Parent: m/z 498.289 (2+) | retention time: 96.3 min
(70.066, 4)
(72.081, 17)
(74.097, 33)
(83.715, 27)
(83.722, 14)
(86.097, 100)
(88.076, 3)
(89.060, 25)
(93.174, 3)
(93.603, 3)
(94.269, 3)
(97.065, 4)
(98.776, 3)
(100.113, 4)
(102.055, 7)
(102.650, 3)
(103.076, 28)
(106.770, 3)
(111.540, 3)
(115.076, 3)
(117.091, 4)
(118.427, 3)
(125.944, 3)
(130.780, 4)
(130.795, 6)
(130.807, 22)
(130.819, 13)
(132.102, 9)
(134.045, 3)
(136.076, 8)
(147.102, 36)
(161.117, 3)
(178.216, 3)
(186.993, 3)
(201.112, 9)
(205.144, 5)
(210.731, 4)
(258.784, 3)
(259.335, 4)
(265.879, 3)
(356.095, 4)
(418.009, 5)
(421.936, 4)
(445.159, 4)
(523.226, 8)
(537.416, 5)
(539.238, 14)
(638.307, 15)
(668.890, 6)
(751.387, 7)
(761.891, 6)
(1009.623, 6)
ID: GHMNVVLIL
Confidence: 0.95
Modifications: none
Calculated mass: 994.5634 Da
Explained intensity: 31%
Cleavages seen: 4 of 8
Protein match: DnaJ homolog subfamily C member 16 (DNAJC16, Q9Y2G8)
Measured neutral mass: 994.563 Da
Peak assignments:
mz,ion
72.081,immonium V
86.097,immonium L/I
132.102,y1
539.238,b5
638.307,b6
751.387,b7

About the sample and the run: Biological source: Homo sapiens. Sample conditions: material: leukemic blasts; clinical group: acute myeloid leukemia; extract: MHC class I peptides. Measurement was carried out with no protease digestion. Instrument: Q Exactive HF.